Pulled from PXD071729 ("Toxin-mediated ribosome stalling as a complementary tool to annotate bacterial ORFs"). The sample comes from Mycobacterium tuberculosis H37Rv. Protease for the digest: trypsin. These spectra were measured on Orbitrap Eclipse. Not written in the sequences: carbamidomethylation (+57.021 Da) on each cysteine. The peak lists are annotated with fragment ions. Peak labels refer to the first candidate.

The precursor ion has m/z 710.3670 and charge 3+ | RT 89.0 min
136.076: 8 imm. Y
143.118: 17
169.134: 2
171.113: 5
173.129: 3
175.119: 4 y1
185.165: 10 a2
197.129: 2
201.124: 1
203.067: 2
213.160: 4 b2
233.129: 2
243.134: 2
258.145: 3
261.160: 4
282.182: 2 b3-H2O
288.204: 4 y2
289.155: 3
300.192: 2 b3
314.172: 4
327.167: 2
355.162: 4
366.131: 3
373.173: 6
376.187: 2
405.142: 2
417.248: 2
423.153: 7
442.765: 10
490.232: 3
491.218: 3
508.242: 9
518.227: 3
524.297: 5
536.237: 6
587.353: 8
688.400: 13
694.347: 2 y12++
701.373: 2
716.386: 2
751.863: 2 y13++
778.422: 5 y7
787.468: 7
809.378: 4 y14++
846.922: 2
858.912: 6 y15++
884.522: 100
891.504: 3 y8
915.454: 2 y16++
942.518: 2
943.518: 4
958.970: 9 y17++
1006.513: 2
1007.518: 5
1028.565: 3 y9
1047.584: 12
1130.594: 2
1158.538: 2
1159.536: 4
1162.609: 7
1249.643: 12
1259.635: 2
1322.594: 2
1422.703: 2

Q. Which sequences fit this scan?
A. LVSIVDDCAQHLGQAAYLR
Est. probability: 99%
Likely co-fragmented peptide: GISDYPVTGLELR, charge 2, m/z 710.38; its peaks: 171.113 -> b2, 258.145 -> b3, 373.173 -> b4, 417.248 -> y3, 536.237 -> b5, 587.353 -> y5, 688.400 -> y6, 787.468 -> y7, 884.522 -> y8, 1047.584 -> y9, 1162.609 -> y10, 1249.643 -> y11